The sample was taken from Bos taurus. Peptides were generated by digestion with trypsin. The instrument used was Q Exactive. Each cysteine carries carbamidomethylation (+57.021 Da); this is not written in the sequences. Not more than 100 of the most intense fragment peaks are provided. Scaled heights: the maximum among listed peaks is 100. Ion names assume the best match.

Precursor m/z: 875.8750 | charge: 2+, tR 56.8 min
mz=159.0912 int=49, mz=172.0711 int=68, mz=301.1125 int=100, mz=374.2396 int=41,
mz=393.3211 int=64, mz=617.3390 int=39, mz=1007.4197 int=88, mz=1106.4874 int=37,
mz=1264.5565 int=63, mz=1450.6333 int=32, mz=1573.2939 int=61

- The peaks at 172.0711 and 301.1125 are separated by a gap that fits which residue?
  The difference is 129.0414, which corresponds to glutamate (E), residue mass 129.0426.

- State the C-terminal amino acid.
  Lysine, K.

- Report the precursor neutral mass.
  Computed: 1749.735 Da. Method: (m/z − 1.00728) × 2.

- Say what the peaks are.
  b3 at 301.1125, y8 at 1007.4197, b2 at 172.0711, y11 at 1264.5565, immonium W at 159.0912, y3 at 374.2396, y5 at 617.3390, y9 at 1106.4874, y12 at 1450.6333

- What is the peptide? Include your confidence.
  1) NGEWGTVCDDGWNLK, probability 99%

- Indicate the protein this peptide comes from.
  CD5 molecule like (CD5L, A6QNW7), residues 42 to 56.

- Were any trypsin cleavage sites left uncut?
  It has none.

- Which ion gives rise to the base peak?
  Assignment for m/z 301.1125: b3, i.e. the first 3 residues (NGE), charge 1+.

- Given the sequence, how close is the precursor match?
  A theoretical m/z of 875.8781 puts the error at -3.6 ppm.